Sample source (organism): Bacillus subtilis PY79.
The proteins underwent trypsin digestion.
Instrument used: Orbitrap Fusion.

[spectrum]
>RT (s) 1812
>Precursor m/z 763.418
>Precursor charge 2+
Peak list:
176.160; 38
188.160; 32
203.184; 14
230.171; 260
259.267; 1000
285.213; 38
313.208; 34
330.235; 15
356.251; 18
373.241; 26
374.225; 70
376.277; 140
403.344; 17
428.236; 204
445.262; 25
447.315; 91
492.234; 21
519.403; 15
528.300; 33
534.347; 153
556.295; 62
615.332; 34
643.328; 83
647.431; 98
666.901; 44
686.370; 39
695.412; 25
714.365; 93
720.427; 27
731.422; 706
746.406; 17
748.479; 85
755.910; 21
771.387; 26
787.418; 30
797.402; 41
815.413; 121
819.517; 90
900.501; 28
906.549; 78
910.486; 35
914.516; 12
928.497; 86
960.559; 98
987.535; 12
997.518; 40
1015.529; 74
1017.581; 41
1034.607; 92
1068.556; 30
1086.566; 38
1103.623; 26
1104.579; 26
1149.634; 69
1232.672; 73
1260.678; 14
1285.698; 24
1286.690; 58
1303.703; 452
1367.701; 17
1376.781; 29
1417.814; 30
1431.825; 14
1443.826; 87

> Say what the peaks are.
{"230.171": "tag ion", "376.277": "y1", "428.236": "b2-CH4SO", "445.262": "y7-NH3^2", "447.315": "y2", "492.234": "b2", "534.347": "y3", "556.295": "b3-CH4SO", "643.328": "b4-CH4SO", "647.431": "y4", "714.365": "b5-CH4SO", "731.422": "p-CH4SO^2", "748.479": "y5", "815.413": "b6-CH4SO", "819.517": "y6", "906.549": "y7", "928.497": "b7-CH4SO", "1015.529": "b8-CH4SO", "1017.581": "y8-NH3", "1034.607": "y8", "1086.566": "b9-CH4SO", "1149.634": "y9"}

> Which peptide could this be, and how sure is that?
  [TMT6plex]-M[Oxidation]DQSATLSAK[TMT6plex]: 99%

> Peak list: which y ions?
y1, y2, y3, y4, y5, y6, y7, y8 and y9.

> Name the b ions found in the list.
b2.

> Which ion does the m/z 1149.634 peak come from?
The ion y9 gives the peak at m/z 1149.634; it corresponds to the last 9 residues (DQSATLSAK), charge 1+.

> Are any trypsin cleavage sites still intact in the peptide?
No, none.